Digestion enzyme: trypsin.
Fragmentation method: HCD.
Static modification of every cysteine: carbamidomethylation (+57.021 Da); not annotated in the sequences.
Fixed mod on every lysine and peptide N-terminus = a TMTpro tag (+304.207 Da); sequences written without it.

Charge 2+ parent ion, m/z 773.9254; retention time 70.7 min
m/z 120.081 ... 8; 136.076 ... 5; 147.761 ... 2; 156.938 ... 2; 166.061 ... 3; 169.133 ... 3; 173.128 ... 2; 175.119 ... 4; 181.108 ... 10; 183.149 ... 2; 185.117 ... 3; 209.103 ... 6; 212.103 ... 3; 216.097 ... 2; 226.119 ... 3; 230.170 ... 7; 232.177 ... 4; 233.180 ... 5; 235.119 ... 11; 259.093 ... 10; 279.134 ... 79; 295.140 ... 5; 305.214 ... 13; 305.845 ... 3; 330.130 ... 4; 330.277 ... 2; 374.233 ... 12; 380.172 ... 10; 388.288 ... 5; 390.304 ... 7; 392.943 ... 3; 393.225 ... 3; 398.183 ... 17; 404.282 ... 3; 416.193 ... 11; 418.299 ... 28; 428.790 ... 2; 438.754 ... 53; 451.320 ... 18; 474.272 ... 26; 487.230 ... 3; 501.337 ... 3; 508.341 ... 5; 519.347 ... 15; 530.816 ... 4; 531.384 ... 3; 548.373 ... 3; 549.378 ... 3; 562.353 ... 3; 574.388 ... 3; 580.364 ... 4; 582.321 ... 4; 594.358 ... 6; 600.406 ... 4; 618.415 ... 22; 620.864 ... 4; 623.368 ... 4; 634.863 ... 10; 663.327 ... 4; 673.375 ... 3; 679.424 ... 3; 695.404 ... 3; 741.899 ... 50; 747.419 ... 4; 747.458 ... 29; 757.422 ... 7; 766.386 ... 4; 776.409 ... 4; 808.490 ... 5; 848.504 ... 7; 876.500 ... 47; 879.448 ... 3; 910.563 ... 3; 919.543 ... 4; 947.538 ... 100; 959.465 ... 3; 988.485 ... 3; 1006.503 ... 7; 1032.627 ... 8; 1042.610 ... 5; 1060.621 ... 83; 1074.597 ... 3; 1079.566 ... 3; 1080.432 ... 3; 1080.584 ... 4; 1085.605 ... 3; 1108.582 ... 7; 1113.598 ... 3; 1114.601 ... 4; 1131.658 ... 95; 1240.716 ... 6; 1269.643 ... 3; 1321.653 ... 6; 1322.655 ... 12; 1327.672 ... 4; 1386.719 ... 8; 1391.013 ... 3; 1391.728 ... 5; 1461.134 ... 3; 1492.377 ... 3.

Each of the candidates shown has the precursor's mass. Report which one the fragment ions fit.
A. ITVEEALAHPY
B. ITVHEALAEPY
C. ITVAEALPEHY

Which one? A, ITVEEALAHPY. b and y ions matched to peaks: 12 for A, 6 for B and 3 for C.

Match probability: 0.99
Peaks accounted for: Imm-Y = 136.08, internal AH-CO = 181.11, internal AH = 209.10, internal HP = 235.12, internal EE = 259.09, y2 = 279.13, cleaved tag = 305.21, internal EEA = 330.13, a1 = 390.30, internal ALAH = 393.23, y3-H2O = 398.18, y3 = 416.19, b1 = 418.30, y4 = 487.23, b2-H2O = 501.34, b2 = 519.35, b3-H2O = 600.41, b3 = 618.42, b9++ = 634.86, b4 = 747.46, a5 = 848.50, b5 = 876.50, a6 = 919.54, b6 = 947.54, a7 = 1032.63, b7-H2O = 1042.61, b7 = 1060.62, b8 = 1131.66